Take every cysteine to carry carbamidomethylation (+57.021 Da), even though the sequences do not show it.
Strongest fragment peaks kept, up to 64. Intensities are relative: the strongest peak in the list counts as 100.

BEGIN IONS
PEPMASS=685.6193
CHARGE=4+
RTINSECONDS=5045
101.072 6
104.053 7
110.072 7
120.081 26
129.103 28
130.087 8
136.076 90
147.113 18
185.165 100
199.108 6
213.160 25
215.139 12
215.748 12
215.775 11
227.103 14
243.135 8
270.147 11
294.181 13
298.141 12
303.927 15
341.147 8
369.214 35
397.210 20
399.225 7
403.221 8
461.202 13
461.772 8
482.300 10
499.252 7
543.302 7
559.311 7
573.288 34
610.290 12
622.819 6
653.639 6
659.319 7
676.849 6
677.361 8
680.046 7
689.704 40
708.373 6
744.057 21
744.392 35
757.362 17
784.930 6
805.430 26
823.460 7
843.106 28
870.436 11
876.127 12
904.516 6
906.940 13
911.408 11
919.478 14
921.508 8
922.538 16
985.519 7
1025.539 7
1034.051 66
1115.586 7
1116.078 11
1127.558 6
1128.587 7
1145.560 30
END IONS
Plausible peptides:
* LVN[-17.0265]SLYPEGSKPVKVPENPPSMVFK (prob. 75%)
* something unlisted (prob. 25%)
Precursor neutral mass: 2738.448 Da
What each peak is: [(104.053, "immonium M"), (120.081, "immonium F"), (129.103, "y1-18"), (130.087, "y1-17"), (136.076, "immonium Y"), (147.113, "y1"), (185.165, "a2"), (199.108, "int PE-28"), (213.160, "b2"), (227.103, "int PE"), (294.181, "y2"), (298.141, "int N[-17.0265]SL"), (341.147, "int PEN"), (369.214, "a4"), (397.210, "b4"), (403.221, "y7^2+"), (461.202, "int N[-17.0265]SLY"), (499.252, "int PEGSK"), (573.288, "y10^2+"), (622.819, "y11^2+"), (659.319, "int PPSMVF"), (689.704, "y19^3+"), (708.373, "y6"), (744.057, "y20^3+"), (744.392, "y20^3+ isotope"), (784.930, "y14^2+"), (805.430, "y7"), (843.106, "y23^3+"), (876.127, "y24^3+"), (919.478, "y8"), (985.519, "y18^2+"), (1025.539, "y19-17^2+"), (1034.051, "y19^2+"), (1115.586, "y20^2+"), (1116.078, "y20^2+ isotope"), (1127.558, "y10-18"), (1145.560, "y10")]

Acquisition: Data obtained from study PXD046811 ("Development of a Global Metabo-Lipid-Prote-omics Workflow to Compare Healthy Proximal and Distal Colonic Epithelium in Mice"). The sample is from Mus musculus. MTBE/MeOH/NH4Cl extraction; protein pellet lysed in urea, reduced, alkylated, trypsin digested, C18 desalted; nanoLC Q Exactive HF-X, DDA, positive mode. The sample: genotype: wild type; health: healthy. The protease here was trypsin. How were the spectra acquired? On Q Exactive HF-X, using HCD.